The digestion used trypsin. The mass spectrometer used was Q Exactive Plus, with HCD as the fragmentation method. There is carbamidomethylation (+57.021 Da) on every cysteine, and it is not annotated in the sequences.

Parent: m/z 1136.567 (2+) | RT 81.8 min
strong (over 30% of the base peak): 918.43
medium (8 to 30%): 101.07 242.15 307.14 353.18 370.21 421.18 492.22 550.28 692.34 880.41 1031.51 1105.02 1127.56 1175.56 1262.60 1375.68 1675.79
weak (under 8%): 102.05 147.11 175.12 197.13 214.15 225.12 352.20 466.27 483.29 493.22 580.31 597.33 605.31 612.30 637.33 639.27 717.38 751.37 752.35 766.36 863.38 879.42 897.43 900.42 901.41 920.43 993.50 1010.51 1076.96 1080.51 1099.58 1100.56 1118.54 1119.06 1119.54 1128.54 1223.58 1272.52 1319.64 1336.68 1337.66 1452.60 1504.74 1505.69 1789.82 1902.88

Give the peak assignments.
mz,ion
147.11,y1 +K
307.14,y2 +C
421.18,y3 +N
492.22,y4 +A
605.31,y5 +L
692.34,y6 +S
918.43,y8 +PE
1031.51,y9 +I
1118.54,y10 +S
1175.56,y11 +G
1262.60,y12 +S
1375.68,y13 +L
1504.74,y14 +E
1675.79,y16 +GN
1789.82,y17 +N
242.15,b2 +QL
370.21,b3 +Q
483.29,b4 +L
597.33,b5 +N
897.43,b8 +GNE
1010.51,b9 +L
900.42,y8-H2O
901.41,y8-NH3
225.12,b2-NH3
352.20,b3-H2O
353.18,b3-NH3
466.27,b4-NH3
580.31,b5-NH3
637.33,b6-NH3
751.37,b7-NH3
880.41,b8-NH3
993.50,b9-NH3
1336.68,b13-H2O
1337.66,b13-NH3
101.07,a1
214.15,a2
1127.56,p-H2O^2+
612.30,int PESLAN
1119.54,y10 M+1

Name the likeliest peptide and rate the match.
QLQLNGNELSGSIPESLANCK (prob. 0.99)